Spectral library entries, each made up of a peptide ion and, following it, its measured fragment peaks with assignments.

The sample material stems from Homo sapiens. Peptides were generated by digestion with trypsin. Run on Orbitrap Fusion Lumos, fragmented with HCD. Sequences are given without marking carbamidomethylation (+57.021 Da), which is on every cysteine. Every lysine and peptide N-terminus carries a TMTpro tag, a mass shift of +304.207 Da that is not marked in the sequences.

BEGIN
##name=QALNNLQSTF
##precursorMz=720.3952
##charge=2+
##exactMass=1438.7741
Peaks
110.071/32
120.081/77 immonium F
143.082/63
161.092/81 int. ST-CO
166.086/160 y1
171.077/38 int. ST-H2O
178.405/139
178.411/201
184.072/37
189.087/142 int. ST
198.087/87 int. QS-H2O
199.072/32
200.139/54 int. LN-CO
212.067/34
216.098/57 int. QS
228.134/69 int. LN
229.093/126 int. NN
230.170/37
242.150/54 int. LQ
249.124/57 y2-H2O
267.134/139 y2
297.156/29
299.135/47
305.215/34 tag ion
309.201/94
318.145/105
325.151/55
336.156/63 y3-H2O
342.177/67 int. LNN
362.236/29
365.731/41
366.223/60
400.733/83
414.731/113
423.244/455
433.274/336 b1
446.203/37
448.762/40
451.321/37
457.276/33
464.214/75 y4-H2O
471.273/48
476.315/43 a2
479.786/297
504.311/613 b2
535.302/42
569.813/53
589.400/76 a3
617.395/623 b3
634.422/35
635.384/36
663.379/54
731.438/468 b4
817.486/86 a5
828.454/108 b5-NH3
845.480/999 b5
913.542/33
930.570/124 a6
941.537/55 b6-NH3
958.564/481 b6
975.589/65
1058.628/35 a7
1069.595/52 b7-NH3
1086.622/176 b7
END
Match confidence: firm, 99%

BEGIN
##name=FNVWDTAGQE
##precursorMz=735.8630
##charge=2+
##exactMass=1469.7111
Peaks
124.560/17
124.691/16
135.440/19
140.872/20
152.490/16
159.092/176 immonium W
169.061/78
173.092/21 int. TA
174.218/16
178.404/236
178.410/999
183.878/18
183.884/23
184.181/19
186.087/100 int. GQ
189.911/17
199.071/24
199.790/25
202.039/21
212.488/19
213.259/21
230.113/26 int. TAG
241.082/47
258.108/94 y2-H2O
259.092/159 y2-NH3
276.119/38 y2
278.182/20
280.279/21
283.667/20
285.086/32
297.824/25
299.487/22
302.113/45 int. WD
305.214/25 tag ion
316.114/88 y3-NH3
385.151/57
387.151/23 y4-NH3
405.469/20
426.241/38
451.320/46
452.283/37 b1
456.677/20
476.788/21
497.694/20
499.595/23
522.616/21
563.361/24
566.326/235 b2
606.817/21
637.399/81 a3
645.082/22
665.395/530 b3
741.183/21
823.482/31 a4
851.474/67 b4
852.985/23
929.732/51
966.501/201 b5
1023.529/27
1039.555/23 a6
1049.541/41 b6-H2O
1067.549/74 b6
1195.608/30 b8
1441.240/25
END
Match confidence: firm, 99%

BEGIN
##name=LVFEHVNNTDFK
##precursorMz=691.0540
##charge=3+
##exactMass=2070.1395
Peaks
110.071/278 immonium H
120.081/24 immonium F
162.242/18
178.408/999
199.786/18
230.171/47
249.122/21
267.109/23 int. EH
305.214/49 tag ion
323.224/22
367.095/19
390.303/25 a1
418.299/86 b1
433.203/26
442.771/24
451.320/129 y1
451.775/46
465.772/337 b5^2
515.306/53 b6^2
517.368/103 b2
572.328/98 b7^2
598.389/105 y2
629.351/46 b8^2
639.840/23 y8^2
641.326/22
655.719/40
664.436/95 b3
670.868/21 b9-H2O^2
679.701/32
685.382/27 parent-NH3^3
685.715/39 parent-NH3^3 isotope
713.416/90 y3
728.873/20 b10-NH3^2
737.385/29 b10^2
765.486/47 a4
768.345/27
777.903/22 y10^2
792.477/24
793.479/474 b4
814.463/66 y4
865.401/34
902.538/29 a5
911.480/27 y5-NH3
921.494/25
928.505/61 y5
929.710/32
930.538/81 b5
946.996/18
955.509/34
957.576/21
958.515/21
1025.525/42 y6-NH3
1042.549/196 y6
1073.309/18
1124.592/21 y7-NH3
1141.620/49 y7
1224.655/22
1226.657/21
1298.628/18
1505.994/22
1822.155/52
1885.493/23
1886.769/49
1886.943/23
END
Match confidence: firm, 99%

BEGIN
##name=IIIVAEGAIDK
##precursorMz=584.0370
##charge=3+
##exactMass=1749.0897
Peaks
110.071/59
120.081/136
143.118/21 int. VA-CO
156.077/22
157.133/34
171.113/28 int. VA
178.408/999
187.071/27 int. EG
197.128/22
201.087/82 int. AE
230.170/52
242.150/29 int. GAI
242.186/21
245.077/32
258.108/89 int. AEG
294.693/57
300.155/29 int. VAE
305.214/61 tag ion
322.738/39
323.225/43
372.271/260
376.717/24
388.288/30
390.304/21 a1
405.228/47
407.790/192
418.299/128 b1
450.317/27
451.320/416 y1
472.311/54
500.821/22
531.383/256 b2
562.352/38
565.343/23
566.347/562 y2
588.379/63
643.467/21
644.467/548 b3
659.417/42
675.436/40
676.439/49
679.431/189 y3
681.390/46
730.451/28
743.536/357 b4
750.468/44 y4
752.427/28
775.510/26
795.458/24
807.490/86 y5
809.447/150
814.573/148 b5
888.535/35
889.525/21
890.532/38
908.517/57
929.441/23
936.534/30 y6
943.615/38 b6
1000.638/37 b7
1019.575/35
1021.604/23
1071.672/60 b8
1092.637/28
END
Match confidence: firm, 99%

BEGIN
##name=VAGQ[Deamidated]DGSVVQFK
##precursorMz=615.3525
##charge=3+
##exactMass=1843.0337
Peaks
117.102/33
120.081/62 immonium F
136.076/33
171.149/35
178.408/497
187.071/34 int. GQ[Deamidated]
211.107/39
224.066/34
228.134/138 int. VQ
230.170/72
231.112/109
233.180/29
242.077/114
284.087/40
302.098/57 int. GQ[Deamidated]D
305.214/76 tag ion
331.196/40
354.722/226
373.135/62 int. AGQ[Deamidated]D
376.288/30 a1
388.288/37
388.709/53
404.283/355 b1
417.220/65
433.273/64
437.733/33
442.726/64
446.739/41
450.318/45
451.320/847 y1
451.731/153
460.737/56
475.320/336 b2
487.268/55
501.265/41
532.342/177 b3
546.357/100
550.389/74
583.359/29
597.387/40
598.389/999 y2
659.441/45
660.399/34
661.385/312 b4
708.436/86 y3-H2O
709.421/312 y3-NH3
726.447/456 y3
776.412/168 b5
790.477/37
825.516/267 y4
833.433/197 b6
884.444/30
892.471/102 a7
901.464/92
902.455/920 b7-H2O
919.477/65
920.465/731 b7
934.499/46
991.539/93 a8
1001.523/154 b8-H2O
1018.545/31
1019.534/379 b8
1118.602/107 b9
1821.981/29
END
Match confidence: firm, 99%

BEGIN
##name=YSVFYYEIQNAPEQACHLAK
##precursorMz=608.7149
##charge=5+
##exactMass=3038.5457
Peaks
120.081/487 immonium F
136.076/682 immonium Y
149.456/62
149.470/65
149.480/83
149.485/61
149.489/98
149.495/103
149.499/97
149.504/127
149.509/87
149.514/196
149.519/195
149.524/305
149.529/376
149.534/292
149.539/786
149.544/999
149.550/533
149.554/312
149.559/398
149.564/229
149.569/213
149.574/150
149.579/96
149.584/129
149.589/84
149.594/119
149.599/74
149.603/75
149.608/70
149.618/76
149.628/63
178.404/89
178.411/387
242.150/64
283.144/69
293.113/195
299.139/127
355.161/75 int. PEQ
451.320/389 y1
453.580/68
456.177/105 int. YYE
468.278/96 b1
522.358/371 y2
537.299/150 b2-H2O
555.311/371 b2
557.808/67 y7-NH3^2
564.405/129
626.385/69 a3
635.442/153 y3
636.369/90 b3-H2O
654.379/592 b3
679.365/638 y9^2
714.884/94 y10^2
723.288/65 int. PEQACH
771.906/61 y11^2
772.407/104 y11^2 isotope
772.501/120 y4
801.448/440 b4
932.530/66 y5
934.461/99
964.511/234 b5
1256.619/74 b7
END
Match confidence: firm, 99%